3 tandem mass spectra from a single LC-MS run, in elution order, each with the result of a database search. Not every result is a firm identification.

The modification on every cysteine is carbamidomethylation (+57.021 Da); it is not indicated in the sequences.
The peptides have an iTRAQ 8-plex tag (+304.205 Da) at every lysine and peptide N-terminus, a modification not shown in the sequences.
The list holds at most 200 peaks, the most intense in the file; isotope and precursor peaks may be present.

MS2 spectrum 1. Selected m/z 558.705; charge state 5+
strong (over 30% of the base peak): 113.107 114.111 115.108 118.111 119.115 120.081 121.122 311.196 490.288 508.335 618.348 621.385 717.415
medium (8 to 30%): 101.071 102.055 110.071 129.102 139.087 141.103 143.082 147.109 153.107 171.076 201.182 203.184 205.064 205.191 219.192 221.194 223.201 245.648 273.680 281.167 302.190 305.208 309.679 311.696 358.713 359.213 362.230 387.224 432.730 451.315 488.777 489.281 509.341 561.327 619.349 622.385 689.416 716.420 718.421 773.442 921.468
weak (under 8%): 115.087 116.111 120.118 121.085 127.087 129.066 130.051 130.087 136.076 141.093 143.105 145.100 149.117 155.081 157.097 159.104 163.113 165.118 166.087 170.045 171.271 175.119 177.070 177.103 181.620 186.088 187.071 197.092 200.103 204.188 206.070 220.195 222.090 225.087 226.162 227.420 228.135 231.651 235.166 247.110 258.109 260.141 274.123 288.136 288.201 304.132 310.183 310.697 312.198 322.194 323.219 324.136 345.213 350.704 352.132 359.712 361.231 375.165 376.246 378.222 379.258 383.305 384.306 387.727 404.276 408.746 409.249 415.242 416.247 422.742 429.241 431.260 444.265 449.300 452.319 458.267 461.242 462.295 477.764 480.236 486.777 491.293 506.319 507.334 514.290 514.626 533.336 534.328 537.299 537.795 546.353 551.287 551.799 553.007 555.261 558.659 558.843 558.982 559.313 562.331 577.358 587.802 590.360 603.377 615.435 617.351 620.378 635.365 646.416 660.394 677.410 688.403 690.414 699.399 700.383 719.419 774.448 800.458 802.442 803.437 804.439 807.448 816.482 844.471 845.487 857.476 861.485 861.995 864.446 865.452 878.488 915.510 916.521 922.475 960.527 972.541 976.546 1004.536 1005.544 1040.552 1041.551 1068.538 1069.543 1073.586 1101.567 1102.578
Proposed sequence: GQAGVM[+15.9949]GFP[+15.9949]GP[+15.9949]KGAAGEP[+15.9949]GK [medium, 65%]
Annotated peaks:
y1	451.315
y1^2	226.162
y2	508.335
y3	621.385
y3^2	311.196
y5	807.448
y6	878.488
y12^2	861.485
b1	362.230
b2	490.288
b3	561.327
b4	618.348
b5	717.415
b6	864.446
b7	921.468
b8	1068.538
y3-H2O	603.377
b5-H2O	699.399
b5-NH3	700.383
b7-CH4SO	857.476
b8-CH4SO	1004.536
a2	462.295
a3	533.336
a5	689.416
GAA internal	200.103
AGE internal	258.109
GVM[+15.9949] internal	304.132
M[+15.9949]GF internal	352.132
AGVM[+15.9949] internal	375.165
GP[+15.9949]KG internal	660.394
P[+15.9949]GP[+15.9949]K internal	716.420
P[+15.9949]GP[+15.9949]KG internal	773.442
Q immonium	101.071
E immonium	102.055
reporter	113.107
reporter	114.111
reporter	115.108
reporter	116.111
reporter	118.111
reporter	119.115
reporter	120.118
reporter	121.122
y3^2 13C	311.696
y3^2 13C2	312.198
y1 13C	452.319
b2 13C	491.293
y2 13C	509.341
b3 13C	562.331
b4 13C	619.349
y3 13C	622.385
a5 13C	690.414
b5 13C	718.421
b5 13C2	719.419
P[+15.9949]GP[+15.9949]KG internal 13C	774.448
b6 13C	865.452
b7 13C	922.475
b8-CH4SO 13C	1005.544
b8 13C	1069.543

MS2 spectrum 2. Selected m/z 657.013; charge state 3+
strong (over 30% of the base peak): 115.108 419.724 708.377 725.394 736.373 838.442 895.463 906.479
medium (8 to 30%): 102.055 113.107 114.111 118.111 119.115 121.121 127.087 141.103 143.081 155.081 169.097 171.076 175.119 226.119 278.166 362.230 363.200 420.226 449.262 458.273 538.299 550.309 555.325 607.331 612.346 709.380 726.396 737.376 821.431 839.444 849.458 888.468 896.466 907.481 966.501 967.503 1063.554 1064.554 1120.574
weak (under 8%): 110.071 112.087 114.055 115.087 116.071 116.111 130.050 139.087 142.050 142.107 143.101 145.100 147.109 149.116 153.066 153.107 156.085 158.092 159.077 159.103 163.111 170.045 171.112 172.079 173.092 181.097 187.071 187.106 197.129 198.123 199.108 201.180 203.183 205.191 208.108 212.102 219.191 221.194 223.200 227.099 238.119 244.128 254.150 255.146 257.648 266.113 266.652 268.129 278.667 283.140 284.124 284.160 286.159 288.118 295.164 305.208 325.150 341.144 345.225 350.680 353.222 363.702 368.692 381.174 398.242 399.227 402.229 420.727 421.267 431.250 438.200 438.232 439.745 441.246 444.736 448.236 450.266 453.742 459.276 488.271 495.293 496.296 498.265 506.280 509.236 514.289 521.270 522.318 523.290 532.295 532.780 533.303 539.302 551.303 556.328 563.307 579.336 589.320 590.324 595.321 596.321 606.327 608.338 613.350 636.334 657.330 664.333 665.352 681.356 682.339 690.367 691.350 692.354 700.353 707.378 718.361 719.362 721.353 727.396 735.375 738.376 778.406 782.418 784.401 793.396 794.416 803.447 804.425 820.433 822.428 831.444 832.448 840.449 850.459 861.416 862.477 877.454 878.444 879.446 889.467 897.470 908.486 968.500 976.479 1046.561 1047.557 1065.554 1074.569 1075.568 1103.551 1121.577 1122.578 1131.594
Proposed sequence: GSTGEIGPAGP[+15.9949]P[+15.9949]GPP[+15.9949]GLR [fairly high, 90%]
Bond coverage: 15 of 17
Annotated peaks:
y1	175.119
y3	345.225
y4	458.273
y5	555.325
y5^2	278.166
y6	612.346
y7	725.394
y7^2	363.200
y8	838.442
y8^2	419.724
y9	895.463
y9^2	448.236
y10	966.501
y11	1063.554
y12	1120.574
b2	449.262
b3	550.309
b4	607.331
b5	736.373
b6	849.458
b7	906.479
b9	1074.569
b10	1131.594
y1-NH3	158.092
y4-NH3	441.246
y5-NH3	538.299
y6-NH3	595.321
y9-NH3	878.444
y12-NH3	1103.551
b4-H2O	589.320
b5-H2O	718.361
b6-H2O	831.444
b7-H2O	888.468
a2	421.267
a3	522.318
a4	579.336
GP-CO internal	127.087
PA-CO internal	141.103
GP[+15.9949]-CO internal	143.081
GP internal	155.081
TG internal	159.077
PA internal	169.097
GP[+15.9949] internal	171.076
IG internal	171.112
GE internal	187.071
GPA internal	226.119
P[+15.9949]GP internal	268.129
GPAG internal	283.140
GP[+15.9949]P[+15.9949] internal	284.124
P[+15.9949]GL internal	284.160
TGE internal	288.118
GPP[+15.9949]G internal	325.150
GP[+15.9949]P[+15.9949]G internal	341.144
P[+15.9949]P[+15.9949]GP internal	381.174
P[+15.9949]GPP[+15.9949]G internal	438.200
PAGP[+15.9949]P[+15.9949]G internal	509.236
E immonium	102.055
R-NH3 immonium	112.087
reporter	113.107
reporter	114.111
reporter	115.108
reporter	116.111
reporter	118.111
reporter	119.115
reporter	121.121
PA-CO internal 13C	142.107
GP internal 13C	156.085
GP[+15.9949] internal 13C	172.079
y5^2 13C	278.667
y7^2 13C	363.702
y8^2 13C	420.226
y8^2 13C2	420.727
b2 13C	450.266
y4 13C	459.276
y5-NH3 13C	539.302
y5 13C	556.328
b4-H2O 13C	590.324
y6-NH3 13C	596.321
b4 13C	608.338
y6 13C	613.350
b5-H2O 13C	719.362
y7 13C	726.396
y7 13C2	727.396
b5 13C	737.376
b5 13C2	738.376
b6-H2O 13C	832.448
y8 13C	839.444
y8 13C2	840.449
b6 13C	850.459
y9-NH3 13C	879.446
b7-H2O 13C	889.467
y9 13C	896.466
y9 13C2	897.470
b7 13C	907.481
b7 13C2	908.486
y10 13C	967.503
y10 13C2	968.500
y11 13C	1064.554
y11 13C2	1065.554
b9 13C	1075.568
y12 13C	1121.577
y12 13C2	1122.578

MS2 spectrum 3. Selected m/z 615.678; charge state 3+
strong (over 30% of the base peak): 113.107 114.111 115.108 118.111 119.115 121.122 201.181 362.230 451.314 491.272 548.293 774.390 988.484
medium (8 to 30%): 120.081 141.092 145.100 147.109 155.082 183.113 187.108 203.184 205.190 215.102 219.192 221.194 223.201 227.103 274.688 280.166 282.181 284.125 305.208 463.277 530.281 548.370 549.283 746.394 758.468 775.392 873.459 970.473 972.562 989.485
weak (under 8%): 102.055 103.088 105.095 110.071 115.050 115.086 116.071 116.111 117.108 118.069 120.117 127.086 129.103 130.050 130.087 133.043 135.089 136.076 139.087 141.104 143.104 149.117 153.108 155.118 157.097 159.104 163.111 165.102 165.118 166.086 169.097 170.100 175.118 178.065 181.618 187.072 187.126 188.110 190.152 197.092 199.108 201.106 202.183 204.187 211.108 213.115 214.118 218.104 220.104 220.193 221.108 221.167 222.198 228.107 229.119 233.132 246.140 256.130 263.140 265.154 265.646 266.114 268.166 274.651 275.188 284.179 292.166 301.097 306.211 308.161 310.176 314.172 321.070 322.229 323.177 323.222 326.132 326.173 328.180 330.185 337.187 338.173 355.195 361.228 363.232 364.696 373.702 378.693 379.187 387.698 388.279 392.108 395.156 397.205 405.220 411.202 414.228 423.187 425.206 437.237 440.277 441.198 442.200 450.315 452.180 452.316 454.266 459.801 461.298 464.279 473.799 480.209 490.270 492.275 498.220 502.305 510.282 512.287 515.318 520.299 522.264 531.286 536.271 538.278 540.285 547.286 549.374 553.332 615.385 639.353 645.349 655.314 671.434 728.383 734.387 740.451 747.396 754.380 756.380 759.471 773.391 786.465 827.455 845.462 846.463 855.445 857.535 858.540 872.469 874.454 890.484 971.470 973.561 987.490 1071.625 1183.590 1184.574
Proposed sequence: GEGPEVDVN[-17.0265]LPK [medium, 75%]
Annotated peaks:
y1	451.314
y2	548.370
y2^2	274.688
y4	758.468
y5	857.535
y6	972.562
y7	1071.625
b1	362.230
b2	491.272
b3	548.293
b4	645.349
b5	774.390
b6	873.459
b7	988.484
b9	1184.574
b3-H2O	530.281
b5-H2O	756.380
b6-H2O	855.445
b7-H2O	970.473
a2	463.277
a3	520.299
a5	746.394
a6	845.462
GP-CO internal	127.086
GP internal	155.082
VN[-17.0265]-CO internal	169.097
N[-17.0265]L-CO internal	183.113
EG internal	187.072
VD-CO internal	187.108
VN[-17.0265] internal	197.092
PE-CO internal	199.108
N[-17.0265]L internal	211.108
VD internal	215.102
PE internal	227.103
EV internal	229.119
EGP-H2O internal	266.114
EGP internal	284.125
N[-17.0265]LP internal	308.161
VN[-17.0265]L internal	310.176
VDV internal	314.172
PEVD internal	441.198
E immonium	102.055
reporter	113.107
reporter	114.111
reporter	115.108
reporter	116.111
reporter	117.108
reporter	118.111
reporter	119.115
reporter	120.117
reporter	121.122
VD-CO internal 13C	188.110
PE internal 13C	228.107
y2^2 13C	275.188
b1 13C	363.232
PEVD internal 13C	442.200
y1 13C	452.316
a2 13C	464.279
b2 13C	492.275
b3-H2O 13C	531.286
y2 13C	549.374
a5 13C	747.396
y4 13C	759.471
b5 13C	775.392
a6 13C	846.463
y5 13C	858.540
b7-H2O 13C	971.470
y6 13C	973.561
b7 13C	989.485

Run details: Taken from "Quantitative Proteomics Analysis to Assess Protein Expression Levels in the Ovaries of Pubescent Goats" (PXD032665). The sample derives from Capra hircus. Sample conditions: strain: Anhui white goat; material: ovary; itraq mix: prepubertal and pubertal ovaries. Digestion of the proteins employed trypsin. Run on Q Exactive HF.